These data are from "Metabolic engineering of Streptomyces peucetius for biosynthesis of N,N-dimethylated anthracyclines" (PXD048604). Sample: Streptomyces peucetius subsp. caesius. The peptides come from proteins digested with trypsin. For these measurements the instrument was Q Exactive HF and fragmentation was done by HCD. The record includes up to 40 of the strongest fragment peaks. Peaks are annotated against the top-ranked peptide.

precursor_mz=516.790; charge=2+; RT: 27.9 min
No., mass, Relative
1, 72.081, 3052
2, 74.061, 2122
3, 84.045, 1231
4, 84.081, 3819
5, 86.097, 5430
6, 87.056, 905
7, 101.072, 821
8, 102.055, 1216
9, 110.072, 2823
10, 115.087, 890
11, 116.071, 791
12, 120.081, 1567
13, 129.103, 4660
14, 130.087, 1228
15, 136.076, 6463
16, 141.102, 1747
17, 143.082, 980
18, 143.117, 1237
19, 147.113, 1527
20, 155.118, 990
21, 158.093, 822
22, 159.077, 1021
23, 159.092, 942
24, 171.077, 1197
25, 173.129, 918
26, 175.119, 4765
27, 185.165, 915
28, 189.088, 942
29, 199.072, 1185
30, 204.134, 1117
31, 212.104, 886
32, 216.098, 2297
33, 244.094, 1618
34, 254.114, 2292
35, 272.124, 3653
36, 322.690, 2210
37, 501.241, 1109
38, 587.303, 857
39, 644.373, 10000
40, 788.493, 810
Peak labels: 175.119 (y1), 644.373 (y6), 322.690 (y6 2+), 189.088 (b2), 158.093 (y1-NH3), 171.077 (b2-H2O), 272.124 (b3-H2O), 74.061 (a1), 159.077 (internal AS), 72.081 (imm(V)), 86.097 (imm(L/I))
Potential peptides:
1) TSTVPASLTR | 0.90
Modified residues: none
Molecular formula: C43H77N13O16
Monoisotopic mass: 1031.5611 Da
Explained intensity: 42%
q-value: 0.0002
Protein match: HAD family phosphatase (OGH68_06930, A0ABY6I2M2)
Organism: Streptomyces peucetius
Measured neutral mass: 1031.565 Da
Order taken from the database: T1-S2, T3-V4, P5-T9